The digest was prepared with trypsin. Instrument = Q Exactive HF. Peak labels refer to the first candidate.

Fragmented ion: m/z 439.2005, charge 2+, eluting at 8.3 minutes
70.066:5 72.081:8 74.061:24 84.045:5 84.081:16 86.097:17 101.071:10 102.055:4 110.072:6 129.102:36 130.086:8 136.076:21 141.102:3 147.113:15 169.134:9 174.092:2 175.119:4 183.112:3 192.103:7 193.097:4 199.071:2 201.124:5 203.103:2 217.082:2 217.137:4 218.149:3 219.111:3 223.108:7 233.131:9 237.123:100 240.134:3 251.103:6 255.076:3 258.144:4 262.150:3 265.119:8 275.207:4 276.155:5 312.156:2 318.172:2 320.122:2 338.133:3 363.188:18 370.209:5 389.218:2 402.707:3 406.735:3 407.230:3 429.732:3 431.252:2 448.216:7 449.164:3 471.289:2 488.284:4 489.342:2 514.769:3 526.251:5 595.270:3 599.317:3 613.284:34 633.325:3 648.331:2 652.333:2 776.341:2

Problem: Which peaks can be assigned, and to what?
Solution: a1 at 74.061, immonium E-18 at 84.045, immonium K-17 at 84.081, immonium E at 102.055, y1-18 at 129.102, y1-17 at 130.086, immonium Y at 136.076, y1 at 147.113, SE-18 internal at 199.071, SE internal at 217.082, YS-28 internal at 223.108, a2 at 237.123, YS internal at 251.103, y2-18 at 258.144, b2 at 265.119, y2 at 276.155, SYS-18 internal at 320.122, SYS internal at 338.133, y3 at 363.188, y4 at 526.251, y5-18 at 595.270, y5 at 613.284, y6 at 776.341

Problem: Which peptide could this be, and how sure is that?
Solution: TYSYSEK (0.99)

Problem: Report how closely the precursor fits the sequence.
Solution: The calculated m/z equals 439.2005; accordingly, the error equals -0.1 ppm.

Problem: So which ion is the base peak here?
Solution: The ion at m/z 237.123 is a2, corresponding to the first 2 residues (TY), charge 1+, minus CO.

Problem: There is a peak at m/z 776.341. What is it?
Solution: The peak at m/z 776.341 comes from y6, that is, the last 6 residues (YSYSEK), charge 1+.

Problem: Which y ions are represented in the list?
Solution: y1, y2, y3, y4, y5 and y6.